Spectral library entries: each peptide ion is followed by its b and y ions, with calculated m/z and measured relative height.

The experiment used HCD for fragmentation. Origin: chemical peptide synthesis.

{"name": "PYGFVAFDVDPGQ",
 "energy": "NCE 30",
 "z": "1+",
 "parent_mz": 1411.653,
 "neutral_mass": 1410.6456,
 "data": [[465.213, 999, "b4"], [897.414, 698, "b8"], [635.319, 679, "b6"], [564.282, 675, "b5"], [301.151, 661, "y3"], [1111.510, 525, "b10"], [318.145, 481, "b3"], [782.387, 286, "b7"], [261.123, 264, "b2"], [996.483, 157, "b9"], [416.178, 152, "y4"], [204.098, 88, "y2"], [147.076, 67, "y1"]]}

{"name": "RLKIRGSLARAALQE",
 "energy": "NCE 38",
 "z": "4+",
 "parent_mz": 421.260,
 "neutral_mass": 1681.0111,
 "data": [[431.946, 999, "b12 3+"], [384.588, 763, "b10 3+"], [469.640, 466, "b13 3+"], [148.060, 442, "y1"], [408.267, 395, "b11 3+"], [647.415, 171, "b12 2+"], [512.327, 158, "b14 3+"], [611.896, 144, "b11 2+"], [498.327, 133, "b9 2+"], [334.240, 99, "b5 2+"], [462.809, 57, "b8 2+"], [398.287, 42, "b3"], [703.957, 34, "b13 2+"], [511.371, 22, "b4"], [270.192, 16, "b2"], [406.267, 15, "b7 2+"], [576.378, 13, "b10 2+"], [362.751, 12, "b6 2+"]]}

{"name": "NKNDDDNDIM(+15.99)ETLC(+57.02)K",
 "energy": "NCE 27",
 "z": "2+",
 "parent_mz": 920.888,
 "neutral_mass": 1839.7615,
 "data": [[307.143, 999, "y2"], [243.145, 880, "b2"], [1139.507, 456, "y9"], [702.269, 395, "b6"], [863.867, 391, "y14 2+"], [587.242, 373, "b5"], [1254.534, 365, "y10"], [521.275, 342, "y4"], [1484.588, 337, "y12"], [931.339, 299, "b8"], [357.188, 216, "b3"]]}

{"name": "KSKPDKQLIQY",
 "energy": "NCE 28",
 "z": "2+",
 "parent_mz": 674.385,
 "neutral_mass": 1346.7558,
 "data": [[583.848, 999, "b10 2+"], [1038.631, 712, "b9"], [1004.541, 368, "y8"], [310.140, 336, "y2"], [519.819, 263, "b9 2+"], [182.081, 257, "y1"], [925.547, 192, "b8"], [216.134, 170, "b2"], [566.822, 143, "y9 2+"], [344.229, 139, "b3"], [1219.668, 121, "y10"], [463.277, 100, "b8 2+"], [556.309, 72, "b5"], [423.224, 66, "y3"], [684.404, 60, "b6"]]}

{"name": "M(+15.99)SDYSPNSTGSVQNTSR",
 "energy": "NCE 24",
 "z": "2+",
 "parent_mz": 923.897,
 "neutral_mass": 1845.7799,
 "data": [[1247.597, 999, "y12"], [1334.630, 346, "y13"], [600.197, 272, "b5"], [848.422, 224, "y8"], [350.102, 165, "b3"], [624.302, 152, "y12 2+"], [605.300, 149, "y5"], [513.165, 136, "b4"], [949.470, 124, "y9"], [1036.502, 121, "y10"], [235.075, 104, "b2"], [1497.693, 84, "y14"], [477.242, 83, "y4"], [667.818, 73, "y13 2+"], [704.369, 58, "y6"], [791.401, 57, "y7"], [262.151, 50, "y2"], [1150.545, 48, "y11"], [363.199, 42, "y3"], [999.372, 39, "b9"], [811.293, 36, "b7"], [749.350, 34, "y14 2+"], [898.325, 28, "b8"], [1242.494, 27, "b12"], [1612.720, 26, "y15"], [806.864, 21, "y15 2+"], [1370.553, 20, "b13"], [175.119, 18, "y1"], [1143.426, 16, "b11"], [1699.752, 15, "y16"], [850.380, 12, "y16 2+"], [697.250, 10, "b6"], [1585.643, 9, "b15"], [1672.676, 9, "b16"]]}

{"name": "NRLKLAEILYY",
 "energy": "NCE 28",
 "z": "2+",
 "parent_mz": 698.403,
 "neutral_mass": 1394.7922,
 "data": [[526.335, 999, "b9 2+"], [1051.662, 965, "b9"], [512.330, 955, "b4"], [469.793, 918, "b8 2+"], [345.145, 898, "y2"], [938.578, 684, "b8"], [607.866, 683, "b10 2+"], [825.494, 378, "b7"], [625.414, 222, "b5"], [696.452, 155, "b6"], [182.081, 139, "y1"], [413.251, 127, "b7 2+"], [458.229, 113, "y3"], [384.235, 94, "b3"], [271.151, 73, "b2"], [1214.726, 56, "b10"], [571.313, 17, "y4"]]}

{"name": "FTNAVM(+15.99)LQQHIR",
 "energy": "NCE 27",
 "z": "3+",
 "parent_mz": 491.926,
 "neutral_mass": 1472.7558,
 "data": [[613.327, 999, "y10 2+"], [663.851, 565, "y11 2+"], [520.787, 475, "y8 2+"], [556.306, 408, "y9 2+"], [471.253, 351, "y7 2+"], [249.123, 325, "b2"], [941.499, 253, "y7"], [794.463, 248, "y6"], [553.320, 237, "y4"], [681.379, 225, "y5"], [175.119, 167, "y1"], [425.262, 146, "y3"], [288.203, 113, "y2"], [1040.567, 55, "y8"], [363.166, 51, "b3"], [397.735, 47, "y6 2+"], [434.203, 45, "b4"], [533.272, 11, "b5"], [1111.604, 11, "y9"], [213.135, 5, "y3 2+"]]}

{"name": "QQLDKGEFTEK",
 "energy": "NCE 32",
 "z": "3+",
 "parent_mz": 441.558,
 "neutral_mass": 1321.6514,
 "data": [[710.336, 999, "y6"], [147.113, 791, "y1"], [377.203, 665, "y3"], [524.271, 640, "y4"], [477.232, 604, "y8 2+"], [419.719, 544, "y7 2+"], [533.774, 388, "y9 2+"], [276.155, 326, "y2"], [653.314, 257, "y5"], [953.457, 157, "y8"], [838.430, 144, "y7"], [588.780, 120, "b10 2+"], [262.639, 67, "y4 2+"], [257.124, 53, "b2"], [597.804, 23, "y10 2+"], [370.208, 19, "b3"], [400.201, 16, "b7 2+"], [189.105, 14, "y3 2+"], [613.330, 12, "b5"], [670.352, 11, "b6"]]}

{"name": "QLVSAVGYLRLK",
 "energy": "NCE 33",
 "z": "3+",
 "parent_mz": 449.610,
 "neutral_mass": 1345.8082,
 "data": [[749.467, 999, "y6"], [503.806, 313, "y9 2+"], [529.382, 285, "y4"], [424.771, 243, "y7 2+"], [375.237, 185, "y6 2+"], [692.445, 171, "y5"], [848.535, 161, "y7"], [460.290, 113, "y8 2+"], [147.113, 106, "y1"], [416.298, 89, "y3"], [553.340, 87, "y10 2+"], [346.726, 74, "y5 2+"], [1006.604, 65, "y9"], [919.572, 54, "y8"], [242.150, 45, "b2"], [260.197, 25, "y2"], [341.218, 21, "b3"], [499.287, 17, "b5"], [265.195, 16, "y4 2+"], [600.859, 9, "b11 2+"], [609.882, 7, "y11 2+"], [428.250, 7, "b4"]]}

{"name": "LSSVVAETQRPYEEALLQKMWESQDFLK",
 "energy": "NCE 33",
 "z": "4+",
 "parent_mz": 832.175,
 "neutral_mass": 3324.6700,
 "data": [[201.123, 999, "b2"], [1052.505, 770, "y8"], [1183.545, 704, "y9"], [980.492, 701, "y24 3+"], [947.469, 617, "y23 3+"], [147.113, 545, "y1"], [737.383, 495, "y6"], [866.425, 391, "y7"], [656.324, 362, "y10 2+"], [1042.525, 344, "y26 3+"], [1311.640, 336, "y10"], [407.265, 336, "y3"], [260.197, 332, "y2"], [1071.536, 259, "y27 3+"], [1013.515, 236, "y25 3+"], [522.292, 190, "y4"], [804.407, 169, "y19 3+"], [1439.699, 153, "y11"], [288.155, 152, "b3"], [787.420, 143, "b8"], [650.351, 141, "y5"], [720.353, 138, "y11 2+"], [880.776, 136, "y21 3+"], [730.873, 125, "b13 2+"], [1420.700, 119, "y23 2+"], [868.956, 110, "y14 2+"], [923.790, 110, "y22 3+"], [1060.529, 102, "b27 3+"], [776.895, 99, "y12 2+"], [387.224, 94, "b4"], [1552.783, 83, "y12"], [887.455, 82, "b16 2+"], [486.292, 80, "b5"]]}

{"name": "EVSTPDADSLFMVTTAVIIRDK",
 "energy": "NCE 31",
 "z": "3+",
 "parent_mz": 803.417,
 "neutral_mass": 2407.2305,
 "data": [[996.527, 999, "y18 2+"], [1016.610, 311, "y9"], [1090.567, 241, "y20 2+"], [229.118, 241, "b2"], [1115.678, 186, "y10"], [890.487, 148, "y16 2+"], [1393.787, 141, "y12"], [1246.719, 130, "y11"], [814.515, 129, "y7"], [948.001, 125, "y17 2+"], [797.455, 114, "y14 2+"], [743.477, 109, "y6"], [915.562, 105, "y8"], [147.113, 103, "y1"], [644.409, 101, "y5"], [316.150, 80, "b3"], [1047.051, 75, "y19 2+"], [854.969, 68, "y15 2+"], [531.325, 67, "y4"], [418.241, 67, "y3"]]}

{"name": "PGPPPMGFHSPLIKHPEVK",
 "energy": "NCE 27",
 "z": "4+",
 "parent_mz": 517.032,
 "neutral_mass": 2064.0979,
 "data": [[605.331, 999, "y16 3+"], [907.493, 965, "y16 2+"], [155.081, 940, "b2"], [637.682, 769, "y17 3+"], [472.277, 705, "y4"], [246.181, 621, "y2"], [858.966, 577, "y15 2+"], [608.303, 403, "b12 2+"], [147.113, 363, "y1"], [609.336, 358, "y5"], [607.315, 336, "b17 3+"], [305.171, 330, "y5 2+"], [572.980, 320, "y15 3+"], [656.689, 280, "y18 3+"], [349.187, 276, "b4"], [664.845, 211, "b13 2+"], [503.234, 210, "b10 2+"], [634.302, 196, "b7"], [530.829, 193, "y9 2+"], [744.920, 191, "y13 2+"], [252.134, 183, "b3"], [446.240, 173, "b5"], [640.338, 155, "b18 3+"], [642.875, 146, "y11 2+"], [531.950, 135, "b15 3+"], [737.430, 134, "y6"], [1060.651, 127, "y9"], [781.370, 125, "b8"], [459.718, 119, "b9 2+"], [428.919, 110, "y11 3+"], [564.301, 108, "b16 3+"]]}